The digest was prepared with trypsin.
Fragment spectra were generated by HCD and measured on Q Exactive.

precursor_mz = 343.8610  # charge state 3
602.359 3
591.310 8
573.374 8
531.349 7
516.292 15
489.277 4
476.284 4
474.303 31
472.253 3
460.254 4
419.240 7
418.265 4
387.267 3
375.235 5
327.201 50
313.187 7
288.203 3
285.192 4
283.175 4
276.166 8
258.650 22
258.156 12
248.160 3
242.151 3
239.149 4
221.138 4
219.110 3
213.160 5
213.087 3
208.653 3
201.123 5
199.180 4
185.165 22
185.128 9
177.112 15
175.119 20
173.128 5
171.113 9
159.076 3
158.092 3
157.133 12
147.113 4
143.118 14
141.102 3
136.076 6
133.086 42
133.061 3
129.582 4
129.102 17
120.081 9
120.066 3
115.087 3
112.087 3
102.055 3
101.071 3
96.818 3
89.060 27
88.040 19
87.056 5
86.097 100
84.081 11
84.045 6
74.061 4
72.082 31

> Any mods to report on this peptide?
Negative.

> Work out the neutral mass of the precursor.
(m/z − 1.00728) × 3 = 1028.561 Da.

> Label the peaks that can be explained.
m/z 175.119: y1
m/z 276.166: y2
m/z 375.235: y3
m/z 489.277: y4
m/z 185.128: b2
m/z 313.187: b4
m/z 158.092: y1-NH3
m/z 258.156: y2-H2O
m/z 129.582: y2-H2O^2
m/z 472.253: y4-NH3
m/z 157.133: a2
m/z 285.192: a4
m/z 242.151: int(AGL)
m/z 72.082: Imm-V
m/z 74.061: Imm-T
m/z 86.097: Imm-L/I
m/z 87.056: Imm-N
m/z 88.040: Imm-D
m/z 112.087: Imm-R-NH3

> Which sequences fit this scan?
LAAGLDNVTR
Estimated confidence: confident, 99%
Lower-ranked matches: none close

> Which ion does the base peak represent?
What appears at m/z 86.097 is Imm-L/I, namely the immonium ion of leucine or isoleucine.

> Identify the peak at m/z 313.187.
The peak at m/z 313.187 belongs to b4, i.e. the first 4 residues (LAAG), charge 1+.

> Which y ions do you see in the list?
y1, y2, y3 and y4.